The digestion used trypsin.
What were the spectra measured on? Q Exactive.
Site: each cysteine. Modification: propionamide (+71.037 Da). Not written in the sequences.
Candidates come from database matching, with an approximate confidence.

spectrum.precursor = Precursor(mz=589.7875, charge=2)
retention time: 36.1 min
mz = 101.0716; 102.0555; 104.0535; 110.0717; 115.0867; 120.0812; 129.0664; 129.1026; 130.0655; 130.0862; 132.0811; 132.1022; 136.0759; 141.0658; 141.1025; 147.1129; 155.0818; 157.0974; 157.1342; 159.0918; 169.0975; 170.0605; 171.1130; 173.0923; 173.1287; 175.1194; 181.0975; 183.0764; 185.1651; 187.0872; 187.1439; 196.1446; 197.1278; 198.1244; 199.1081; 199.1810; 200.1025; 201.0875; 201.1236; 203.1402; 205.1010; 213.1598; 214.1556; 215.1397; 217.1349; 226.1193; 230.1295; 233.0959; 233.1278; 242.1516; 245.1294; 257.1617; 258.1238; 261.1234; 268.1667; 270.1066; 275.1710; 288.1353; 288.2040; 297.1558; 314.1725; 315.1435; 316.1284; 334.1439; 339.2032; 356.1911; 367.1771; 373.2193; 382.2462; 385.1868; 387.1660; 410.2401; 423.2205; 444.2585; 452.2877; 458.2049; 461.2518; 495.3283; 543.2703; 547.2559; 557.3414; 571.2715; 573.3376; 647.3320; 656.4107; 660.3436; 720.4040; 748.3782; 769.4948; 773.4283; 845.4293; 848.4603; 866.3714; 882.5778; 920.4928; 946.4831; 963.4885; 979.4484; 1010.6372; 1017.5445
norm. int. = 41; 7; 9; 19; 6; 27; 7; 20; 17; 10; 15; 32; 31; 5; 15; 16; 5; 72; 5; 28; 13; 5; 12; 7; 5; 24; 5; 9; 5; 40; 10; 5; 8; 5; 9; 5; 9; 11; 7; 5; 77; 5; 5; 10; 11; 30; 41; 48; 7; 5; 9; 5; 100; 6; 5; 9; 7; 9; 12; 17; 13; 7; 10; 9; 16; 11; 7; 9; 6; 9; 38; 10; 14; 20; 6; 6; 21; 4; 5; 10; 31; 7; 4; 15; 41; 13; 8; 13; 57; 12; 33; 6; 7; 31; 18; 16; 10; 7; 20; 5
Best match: TMTPTWWQK (secure)
Modified residues: none
Molecular formula: C55H79N13O14S
Calculated monoisotopic mass: 1177.5590 Da
Error: +1.2 ppm
Share of listed intensity explained: 25%
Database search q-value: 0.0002
Stretches of unproven order: T1-M2
Peak labels:
ion	m/z
a2	205.1010
b2	233.0959
imm. Q	101.0716
y6	845.4293
imm. W	159.0918
y3	461.2518
y1-18	129.1026
y7	946.4831
y1	147.1129
y4	647.3320
y6^2	423.2205
y5	748.3782
y1-17	130.0862
imm. M	104.0535
internal PTW	385.1868
b3	334.1439
y2	275.1710
internal PTWW	571.2715
internal PTW-18	367.1771
y2-18	257.1617